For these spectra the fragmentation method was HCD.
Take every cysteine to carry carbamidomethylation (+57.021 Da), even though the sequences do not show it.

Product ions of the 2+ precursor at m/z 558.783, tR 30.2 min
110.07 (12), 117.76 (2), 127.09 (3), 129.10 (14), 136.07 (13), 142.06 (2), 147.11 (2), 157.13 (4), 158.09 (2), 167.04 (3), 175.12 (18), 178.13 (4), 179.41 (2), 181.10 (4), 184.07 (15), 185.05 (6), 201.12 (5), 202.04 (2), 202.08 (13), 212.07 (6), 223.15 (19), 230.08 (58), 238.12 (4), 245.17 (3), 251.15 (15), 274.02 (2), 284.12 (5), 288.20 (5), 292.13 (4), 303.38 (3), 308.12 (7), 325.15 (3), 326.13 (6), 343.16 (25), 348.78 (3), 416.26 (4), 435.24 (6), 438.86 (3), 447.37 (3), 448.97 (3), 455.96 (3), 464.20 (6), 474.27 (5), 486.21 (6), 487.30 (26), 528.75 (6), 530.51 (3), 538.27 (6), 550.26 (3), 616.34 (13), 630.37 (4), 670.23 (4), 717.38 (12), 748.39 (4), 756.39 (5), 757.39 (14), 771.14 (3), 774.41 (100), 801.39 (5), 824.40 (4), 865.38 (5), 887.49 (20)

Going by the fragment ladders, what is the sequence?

Since the precursor at m/z 558.783 has charge 2+, its neutral mass is 1115.551 Da.

Series: y; read from: C-terminus; start: water plus a proton (19.018):
y1 175.12: +156.10 = R
y2 288.20: +113.08 = L/I
y3 416.26: +128.06 = Q
y4 487.30: +71.04 = A
y5 616.34: +129.04 = E
y6 717.38: +101.04 = T
y7 774.41: +57.03 = G
y8 887.49: +113.08 = L/I
Beyond the last y ion, up to the whole peptide (MH+): 229.07 = perhaps D + N (order unknown)

Stepping through the b ions from the N-terminus, beginning from a proton (1.007):
b2 230.08: +229.07 = perhaps D + N (order unknown)
b3 343.16: +113.08 = L/I

The steps fix {229.07}LGTEAQLR, where a mass stands for residues that they leave open. L is written for L/I.

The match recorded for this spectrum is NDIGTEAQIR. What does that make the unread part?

ND accounts for the 229.07 gap (calc. 229.070).
Whole peptide: calculated 1115.557 Da, measured 1115.551.

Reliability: almost certain, 99%
Marked peaks: 158.09 y1-NH3, 175.12 y1, 202.08 a2, 212.07 b2-H2O, 230.08 b2, 288.20 y2, 325.15 b3-H2O, 326.13 b3-NH3, 343.16 b3, 416.26 y3, 435.24 y8-H2O 2+, 487.30 y4, 616.34 y5, 717.38 y6, 756.39 y7-H2O, 774.41 y7, 887.49 y8